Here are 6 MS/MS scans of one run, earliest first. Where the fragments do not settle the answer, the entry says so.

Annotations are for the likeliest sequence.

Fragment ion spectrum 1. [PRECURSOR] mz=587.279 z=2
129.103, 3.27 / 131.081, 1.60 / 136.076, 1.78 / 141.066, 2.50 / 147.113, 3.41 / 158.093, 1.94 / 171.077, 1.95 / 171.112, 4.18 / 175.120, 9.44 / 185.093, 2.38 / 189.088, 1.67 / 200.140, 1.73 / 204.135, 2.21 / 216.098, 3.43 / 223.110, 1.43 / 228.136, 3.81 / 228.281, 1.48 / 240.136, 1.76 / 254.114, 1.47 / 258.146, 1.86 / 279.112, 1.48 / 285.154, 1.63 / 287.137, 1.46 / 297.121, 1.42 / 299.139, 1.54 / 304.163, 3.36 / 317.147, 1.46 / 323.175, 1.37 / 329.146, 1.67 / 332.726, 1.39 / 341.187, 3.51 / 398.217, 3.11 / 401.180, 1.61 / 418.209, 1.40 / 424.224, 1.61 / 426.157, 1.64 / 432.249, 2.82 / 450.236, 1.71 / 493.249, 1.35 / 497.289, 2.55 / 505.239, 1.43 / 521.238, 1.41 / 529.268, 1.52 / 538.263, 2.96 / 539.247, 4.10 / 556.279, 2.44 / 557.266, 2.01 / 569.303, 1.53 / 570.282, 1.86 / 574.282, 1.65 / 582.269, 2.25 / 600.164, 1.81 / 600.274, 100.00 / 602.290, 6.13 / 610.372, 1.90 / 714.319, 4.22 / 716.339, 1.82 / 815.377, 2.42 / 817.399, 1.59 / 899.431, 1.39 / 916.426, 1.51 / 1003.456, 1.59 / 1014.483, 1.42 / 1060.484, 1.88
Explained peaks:
y1 +K: 147.113
y2 +G: 204.135
y3 +H: 341.187
y4 +G: 398.217
y5 +V: 497.289
y6 +I: 610.372
y8 +C[Carbamidomethyl]E: 899.431
y9 +D: 1014.483
y1-H2O: 129.103
b2-H2O: 141.066
a2: 131.081
Best match: GTDC[Carbamidomethyl]EIVGHGK selected as M+1 - 85%
Calculated monoisotopic mass: 1171.5292 Da; Explained intensity: 11%; Backbone bonds with an ion: 8 of 10; Species: Bombyx mori; Stretches of unproven order: G1-T2, C4-E5

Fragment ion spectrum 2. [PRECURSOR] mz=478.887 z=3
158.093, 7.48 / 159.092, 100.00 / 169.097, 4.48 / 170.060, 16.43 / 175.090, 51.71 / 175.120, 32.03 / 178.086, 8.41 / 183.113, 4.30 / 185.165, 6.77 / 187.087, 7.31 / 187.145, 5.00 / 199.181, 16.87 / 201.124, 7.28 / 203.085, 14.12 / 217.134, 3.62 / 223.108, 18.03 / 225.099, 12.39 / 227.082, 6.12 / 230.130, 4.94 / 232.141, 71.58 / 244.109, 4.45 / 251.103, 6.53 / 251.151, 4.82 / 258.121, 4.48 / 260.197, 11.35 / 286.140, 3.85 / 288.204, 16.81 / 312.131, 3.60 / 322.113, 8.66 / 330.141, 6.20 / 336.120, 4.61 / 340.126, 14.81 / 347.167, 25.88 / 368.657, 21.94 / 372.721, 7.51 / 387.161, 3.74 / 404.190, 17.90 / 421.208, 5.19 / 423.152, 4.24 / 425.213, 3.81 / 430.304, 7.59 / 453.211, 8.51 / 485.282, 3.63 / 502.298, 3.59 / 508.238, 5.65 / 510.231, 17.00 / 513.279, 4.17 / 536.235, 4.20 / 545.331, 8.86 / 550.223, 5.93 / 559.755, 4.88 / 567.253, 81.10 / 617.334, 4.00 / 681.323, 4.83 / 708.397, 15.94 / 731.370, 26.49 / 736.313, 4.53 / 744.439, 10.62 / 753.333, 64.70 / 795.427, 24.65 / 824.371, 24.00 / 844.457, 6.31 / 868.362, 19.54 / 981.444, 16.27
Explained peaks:
y1 +R: 175.120
y3 +ND: 404.190
y4 +Y: 567.253
y5 +W: 753.333
y6 +D: 868.362
y7 +L: 981.444
y8²⁺ +H: 559.755
b4: 453.211
b6 +LD: 681.323
y1-NH3: 158.093
y3-NH3: 387.161
y4-NH3: 550.223
y5-NH3: 736.313
y5-NH3²⁺: 368.657
a2: 201.124
a4: 425.213
int(SH): 225.099
int(HL): 251.151
int(DSH-H2O): 322.113
int(DSH): 340.126
W immonium: 159.092
Best match: LDSHLDWYNDR selected as M+1 - 99%
Calculated monoisotopic mass: 1432.6371 Da; Explained intensity: 47%; Backbone bonds with an ion: 7 of 10; Stretches of unproven order: L1-S3, N9-D10

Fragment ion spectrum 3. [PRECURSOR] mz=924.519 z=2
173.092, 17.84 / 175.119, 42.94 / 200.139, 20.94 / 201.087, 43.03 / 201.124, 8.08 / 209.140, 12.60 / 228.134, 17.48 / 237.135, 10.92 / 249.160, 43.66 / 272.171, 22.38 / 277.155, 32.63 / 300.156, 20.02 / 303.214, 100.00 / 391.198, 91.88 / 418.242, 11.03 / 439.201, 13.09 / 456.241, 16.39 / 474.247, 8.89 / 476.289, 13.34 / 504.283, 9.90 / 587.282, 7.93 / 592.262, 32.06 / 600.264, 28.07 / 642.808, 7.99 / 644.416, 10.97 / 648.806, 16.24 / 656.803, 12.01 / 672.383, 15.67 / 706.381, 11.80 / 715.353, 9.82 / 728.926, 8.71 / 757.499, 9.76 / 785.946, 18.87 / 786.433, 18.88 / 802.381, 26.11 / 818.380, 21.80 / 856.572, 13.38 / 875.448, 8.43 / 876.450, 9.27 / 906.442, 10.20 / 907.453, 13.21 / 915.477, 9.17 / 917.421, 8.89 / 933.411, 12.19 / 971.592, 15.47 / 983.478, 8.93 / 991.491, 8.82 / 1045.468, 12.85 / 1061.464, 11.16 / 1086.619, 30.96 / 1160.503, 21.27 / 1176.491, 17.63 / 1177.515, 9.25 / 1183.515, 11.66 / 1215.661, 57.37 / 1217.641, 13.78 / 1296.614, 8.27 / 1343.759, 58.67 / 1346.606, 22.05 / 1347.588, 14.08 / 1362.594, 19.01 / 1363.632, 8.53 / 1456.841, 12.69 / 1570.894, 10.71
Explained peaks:
y1 +R: 175.119
y2 +K: 303.214
y3 +D: 418.242
y5 +LI: 644.416
y6 +L: 757.499
y7 +V: 856.572
y8 +D: 971.592
y9 +D: 1086.619
y10 +E: 1215.661
y11 +K: 1343.759
y11²⁺: 672.383
y12 +I: 1456.841
y12²⁺: 728.926
y13 +N: 1570.894
y13²⁺: 785.946
b2 +YI: 277.155
b3 +N: 391.198
b4 +I: 504.283
b7 +KED: 876.450
a2: 249.160
a4: 476.289
int(IN-CO): 200.139
int(IN): 228.134
Best match: YINIKEDDVLLIDKR selected as M+1 - 99%
Calculated monoisotopic mass: 1846.0200 Da; Explained intensity: 52%; Backbone bonds with an ion: 12 of 14; Stretches of unproven order: Y1-I2

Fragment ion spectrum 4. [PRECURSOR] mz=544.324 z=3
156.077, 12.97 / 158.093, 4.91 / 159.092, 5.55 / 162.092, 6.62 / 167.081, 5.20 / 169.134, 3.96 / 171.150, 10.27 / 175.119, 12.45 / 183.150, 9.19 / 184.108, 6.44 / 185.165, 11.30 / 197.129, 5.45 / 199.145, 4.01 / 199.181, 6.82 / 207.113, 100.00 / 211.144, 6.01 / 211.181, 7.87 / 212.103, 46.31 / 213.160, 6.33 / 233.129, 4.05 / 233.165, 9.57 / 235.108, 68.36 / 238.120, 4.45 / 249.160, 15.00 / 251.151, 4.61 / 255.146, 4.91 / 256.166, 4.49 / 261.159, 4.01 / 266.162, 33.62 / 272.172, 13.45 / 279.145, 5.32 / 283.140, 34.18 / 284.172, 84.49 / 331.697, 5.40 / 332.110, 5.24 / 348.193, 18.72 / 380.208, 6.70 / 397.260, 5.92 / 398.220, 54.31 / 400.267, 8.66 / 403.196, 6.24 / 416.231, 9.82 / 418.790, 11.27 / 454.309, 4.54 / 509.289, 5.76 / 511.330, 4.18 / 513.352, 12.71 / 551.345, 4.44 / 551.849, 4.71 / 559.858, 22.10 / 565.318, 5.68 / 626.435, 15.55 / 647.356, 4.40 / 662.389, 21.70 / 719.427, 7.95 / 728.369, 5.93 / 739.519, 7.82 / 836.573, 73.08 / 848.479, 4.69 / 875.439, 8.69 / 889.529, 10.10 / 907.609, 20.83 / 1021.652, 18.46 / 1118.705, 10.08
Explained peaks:
y1 +R: 175.119
y2 +P: 272.172
y3 +K: 400.267
y4 +L: 513.352
y5 +L: 626.435
y6 +I: 739.519
y7 +P: 836.573
y7²⁺: 418.790
y8 +A: 907.609
y8²⁺: 454.309
y9 +N: 1021.652
y9²⁺: 511.330
y10 +P: 1118.705
y10²⁺: 559.858
b2 +SF: 235.108
b3 +L: 348.193
y1-NH3: 158.093
y2-NH3: 255.146
y10-NH3²⁺: 551.345
a2: 207.113
int(PI-CO): 183.150
int(PN-CO): 184.108
int(PI): 211.144
int(PN): 212.103
int(FL-CO): 233.165
int(FL): 261.159
int(PNA): 283.140
y10-NH3²⁺ isotope: 551.849
Best match: SFLYPNAPILLKPR selected as M+2 - 99%
Calculated monoisotopic mass: 1627.9450 Da; Explained intensity: 58%; Backbone bonds with an ion: 12 of 13; Stretches of unproven order: S1-F2

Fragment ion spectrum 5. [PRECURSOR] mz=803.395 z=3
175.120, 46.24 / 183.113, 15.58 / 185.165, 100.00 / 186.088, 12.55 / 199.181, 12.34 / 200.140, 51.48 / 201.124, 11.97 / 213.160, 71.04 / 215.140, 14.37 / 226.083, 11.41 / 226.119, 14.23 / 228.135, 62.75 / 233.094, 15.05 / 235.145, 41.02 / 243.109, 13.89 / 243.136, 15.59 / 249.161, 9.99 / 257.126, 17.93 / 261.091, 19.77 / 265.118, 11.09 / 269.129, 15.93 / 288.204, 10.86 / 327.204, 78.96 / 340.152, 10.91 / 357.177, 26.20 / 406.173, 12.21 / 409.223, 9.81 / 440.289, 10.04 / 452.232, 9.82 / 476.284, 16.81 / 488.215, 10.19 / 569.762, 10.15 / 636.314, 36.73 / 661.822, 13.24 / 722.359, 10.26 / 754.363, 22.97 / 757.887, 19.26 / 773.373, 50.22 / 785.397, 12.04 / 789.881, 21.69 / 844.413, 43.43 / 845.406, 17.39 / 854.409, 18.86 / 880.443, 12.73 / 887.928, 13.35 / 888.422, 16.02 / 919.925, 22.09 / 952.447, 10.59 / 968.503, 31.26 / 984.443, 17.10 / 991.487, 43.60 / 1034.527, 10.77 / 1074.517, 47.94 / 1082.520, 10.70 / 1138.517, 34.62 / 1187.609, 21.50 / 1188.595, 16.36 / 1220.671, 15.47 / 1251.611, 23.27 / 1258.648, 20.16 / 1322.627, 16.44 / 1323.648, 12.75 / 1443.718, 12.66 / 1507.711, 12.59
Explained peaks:
y1 +R: 175.120
y2 +L: 288.204
y4 +TS: 476.284
y5 +C[Carbamidomethyl]: 636.314
y6 +H: 773.373
y7 +A: 844.413
y8 +F: 991.487
y9 +M[Oxidation]: 1138.517
y9²⁺: 569.762
y10 +I: 1251.611
y11 +A: 1322.627
y11²⁺: 661.822
y13 +GQ: 1507.711
y13²⁺: 754.363
y14²⁺ +A: 789.881
y15²⁺ +E: 854.409
y16²⁺ +M: 919.925
y17²⁺ +E: 984.443
b2 +VL: 213.160
b3 +N: 327.204
b4 +L: 440.289
y9-CH4SO: 1074.517
y10-CH4SO: 1187.609
y11-CH4SO: 1258.648
y13-CH4SO: 1443.718
y14-CH4SO²⁺: 757.887
y15-H2O²⁺: 845.406
y16-CH4SO²⁺: 887.928
y17-CH4SO²⁺: 952.447
a2: 185.165
int(SL-H2O): 183.113
int(GQ): 186.088
int(LN-CO): 200.140
int(SL): 201.124
int(LE-CO): 215.140
int(LN): 228.135
int(EM-CO): 233.094
int(LE): 243.136
int(AGQ): 257.126
int(EM): 261.091
int(NLE): 357.177
int(NLEM): 488.215
y16-CH4SO²⁺ isotope: 888.422
Best match: VLNLEMEAGQAIM[Oxidation]FAHC[Carbamidomethyl]TSLR selected as M+1 - 99%
Calculated monoisotopic mass: 2406.1494 Da; Explained intensity: 79%; Backbone bonds with an ion: 17 of 20; Species: Bombyx mori; Stretches of unproven order: V1-L2, G9-Q10, T18-S19

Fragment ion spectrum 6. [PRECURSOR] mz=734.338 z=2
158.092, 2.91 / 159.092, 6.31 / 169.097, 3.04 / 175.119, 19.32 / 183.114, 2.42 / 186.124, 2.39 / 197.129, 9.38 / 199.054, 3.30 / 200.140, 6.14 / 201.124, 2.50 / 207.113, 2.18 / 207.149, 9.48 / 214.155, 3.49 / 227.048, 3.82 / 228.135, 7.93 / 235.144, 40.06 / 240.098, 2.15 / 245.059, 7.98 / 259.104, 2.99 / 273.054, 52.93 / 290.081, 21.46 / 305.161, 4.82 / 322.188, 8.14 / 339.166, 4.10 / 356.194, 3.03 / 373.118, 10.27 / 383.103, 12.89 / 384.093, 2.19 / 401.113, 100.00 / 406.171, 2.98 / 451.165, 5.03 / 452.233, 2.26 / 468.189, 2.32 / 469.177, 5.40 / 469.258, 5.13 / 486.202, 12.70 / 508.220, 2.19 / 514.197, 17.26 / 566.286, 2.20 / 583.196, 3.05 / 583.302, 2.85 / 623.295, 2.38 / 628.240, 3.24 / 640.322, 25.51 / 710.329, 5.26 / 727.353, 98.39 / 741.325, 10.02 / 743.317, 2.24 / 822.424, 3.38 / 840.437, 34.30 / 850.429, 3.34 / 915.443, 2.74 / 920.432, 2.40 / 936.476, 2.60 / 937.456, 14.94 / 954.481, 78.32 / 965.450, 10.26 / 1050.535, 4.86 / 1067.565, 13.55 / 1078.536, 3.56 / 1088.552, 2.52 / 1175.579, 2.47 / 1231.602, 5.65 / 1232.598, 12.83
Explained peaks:
y1 +R: 175.119
y2 +F: 322.188
y3 +F: 469.258
y4 +N: 583.302
y5 +G: 640.322
y6 +S: 727.353
y7 +I: 840.437
y8 +N: 954.481
y9 +I: 1067.565
b2 +C[Pyro-carbamidomethyl]E: 273.054
b3 +Q: 401.113
b4 +I: 514.197
b5 +N: 628.240
b6 +I: 741.325
y1-NH3: 158.092
y2-NH3: 305.161
y3-NH3: 452.233
y5-NH3: 623.295
y6-NH3: 710.329
y7-H2O: 822.424
y8-H2O: 936.476
y8-NH3: 937.456
y9-NH3: 1050.535
b3-H2O: 383.103
a2: 245.059
a3: 373.118
a4: 486.202
int(IS-H2O): 183.114
int(IN-CO): 200.140
int(IS): 201.124
int(IN): 228.135
int(SGN): 259.104
int(QIN): 356.194
int(SGNF): 406.171
Best match: C[Pyro-carbamidomethyl]EQINISGNFFR - 75%

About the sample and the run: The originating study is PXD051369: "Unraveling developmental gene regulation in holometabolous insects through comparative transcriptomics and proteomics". The specimen is from Bombyx mori. Experimental condition: material: whole animal; time: egg, freshly laid (white); stage: egg. The digesting enzyme was trypsin. Peptides were fragmented with HCD and the spectra were recorded on Orbitrap Exploris 480.